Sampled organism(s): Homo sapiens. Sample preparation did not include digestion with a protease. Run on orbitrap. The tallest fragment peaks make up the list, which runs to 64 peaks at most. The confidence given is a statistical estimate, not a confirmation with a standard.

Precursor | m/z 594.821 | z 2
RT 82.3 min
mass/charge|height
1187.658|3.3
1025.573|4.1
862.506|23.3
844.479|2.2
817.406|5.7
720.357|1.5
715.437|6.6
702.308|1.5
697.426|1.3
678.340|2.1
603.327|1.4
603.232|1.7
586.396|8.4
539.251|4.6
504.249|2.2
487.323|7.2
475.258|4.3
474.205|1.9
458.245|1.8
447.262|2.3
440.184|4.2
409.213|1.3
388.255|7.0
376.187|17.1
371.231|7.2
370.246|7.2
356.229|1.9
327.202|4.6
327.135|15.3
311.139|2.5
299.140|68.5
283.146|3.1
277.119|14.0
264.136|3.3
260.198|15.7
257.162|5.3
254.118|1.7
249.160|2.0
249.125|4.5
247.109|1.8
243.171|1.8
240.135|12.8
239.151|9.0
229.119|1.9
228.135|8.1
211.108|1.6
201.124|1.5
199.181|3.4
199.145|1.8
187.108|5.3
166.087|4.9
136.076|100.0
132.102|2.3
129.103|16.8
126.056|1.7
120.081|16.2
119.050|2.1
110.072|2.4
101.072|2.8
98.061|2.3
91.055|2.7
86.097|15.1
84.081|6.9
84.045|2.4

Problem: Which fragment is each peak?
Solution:
| m/z | ion |
|---|---|
| 132.102 | y1 |
| 260.198 | y2 |
| 388.255 | y3 |
| 487.323 | y4 |
| 586.396 | y5 |
| 715.437 | y6 |
| 862.506 | y7 |
| 1025.573 | y8 |
| 327.135 | b2 |
| 474.205 | b3 |
| 702.308 | b5 |
| 243.171 | y2-NH3 |
| 370.246 | y3-H2O |
| 371.231 | y3-NH3 |
| 697.426 | y6-H2O |
| 299.140 | a2 |
| 199.145 | int VV |
| 201.124 | int EV-CO |
| 211.108 | int EV-H2O |
| 228.135 | int VQ |
| 229.119 | int EV |
| 249.125 | int FE-CO |
| 257.162 | int QK |
| 277.119 | int FE |
| 283.146 | int YF-CO |
| 311.139 | int YF |
| 327.202 | int VVQ |
| 356.229 | int VQK |
| 376.187 | int FEV |
| 440.184 | int YFE |
| 475.258 | int FEVV |
| 539.251 | int YFEV |
| 84.045 | imm E-H2O |
| 84.081 | imm K-NH3 |
| 86.097 | imm L/I |
| 101.072 | imm Q |
| 120.081 | imm F |
| 136.076 | imm Y |

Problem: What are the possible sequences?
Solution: YYFEVVQKL
Est. probability: 0.99

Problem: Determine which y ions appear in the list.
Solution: y1, y2, y3, y4, y5, y6, y7 and y8.

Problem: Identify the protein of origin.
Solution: Copine-3 (CPNE3, O75131), residues 67 to 75.

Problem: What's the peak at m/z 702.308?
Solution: At m/z 702.308 the ion is b5, which denotes the first 5 residues (YYFEV), charge 1+.

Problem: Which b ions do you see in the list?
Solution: b2, b3 and b5.